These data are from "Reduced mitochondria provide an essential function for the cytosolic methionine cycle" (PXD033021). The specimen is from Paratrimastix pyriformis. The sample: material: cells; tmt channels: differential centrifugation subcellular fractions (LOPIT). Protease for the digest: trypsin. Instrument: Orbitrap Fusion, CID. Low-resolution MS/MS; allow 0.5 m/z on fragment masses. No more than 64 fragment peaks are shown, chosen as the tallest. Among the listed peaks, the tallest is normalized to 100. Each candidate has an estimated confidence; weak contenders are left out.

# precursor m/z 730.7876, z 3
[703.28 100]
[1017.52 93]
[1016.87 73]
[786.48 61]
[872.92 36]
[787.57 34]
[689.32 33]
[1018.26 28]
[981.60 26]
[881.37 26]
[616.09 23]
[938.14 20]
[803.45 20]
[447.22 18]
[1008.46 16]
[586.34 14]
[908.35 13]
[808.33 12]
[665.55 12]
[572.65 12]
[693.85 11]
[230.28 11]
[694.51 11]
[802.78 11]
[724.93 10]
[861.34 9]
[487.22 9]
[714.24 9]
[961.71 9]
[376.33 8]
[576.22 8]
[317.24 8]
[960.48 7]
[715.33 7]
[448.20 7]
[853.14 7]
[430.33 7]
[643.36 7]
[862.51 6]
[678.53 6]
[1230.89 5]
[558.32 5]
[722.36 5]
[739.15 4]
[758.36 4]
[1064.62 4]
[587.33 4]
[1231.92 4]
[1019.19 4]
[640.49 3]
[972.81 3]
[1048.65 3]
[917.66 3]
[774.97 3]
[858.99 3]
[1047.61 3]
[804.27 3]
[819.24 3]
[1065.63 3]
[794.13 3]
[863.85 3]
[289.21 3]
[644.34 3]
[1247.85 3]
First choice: (tmt)-SLGVGAFVSK(tmt)PLEAK(tmt) 0.99
Modified residues: a TMT 6/10/11-plex tag on the N-terminus, a TMT 6/10/11-plex tag on K10 and a TMT 6/10/11-plex tag on K15
Chemical formula: C93[13C]12H175N20[15N]3O26
Calculated monoisotopic mass: 2189.3392 Da
Explained intensity: 58%
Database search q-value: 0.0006
From protein: Membrane carrier 4 (PAPYR_9238, M4QWA2)
Taxon: Paratrimastix pyriformis
Stretches of unproven order: none
Labelled peaks: 317.24 (b1); 376.33 (y1); 447.22 (y2); 448.20 (y2 13C); 487.22 (b3); 572.65 (y6++); 576.22 (y3); 586.34 (b4); 587.33 (b4 13C); 616.09 (y7++); 643.36 (b5); 644.34 (b5 13C); 665.55 (y8++); 689.32 (y4); 693.85 (b10-H2O++); 703.28 (b10++); 714.24 (b6); 724.93 (parent-H2O+++); 739.15 (y9++); 786.48 (y5); 787.57 (y5 13C); 803.45 (y11++); 808.33 (b12++); 861.34 (b7); 862.51 (b7 13C); 872.92 (b13++); 881.37 (y13++); 908.35 (b14++); 960.48 (b8); 1047.61 (b9); 1230.89 (y7); 1231.92 (y7 13C)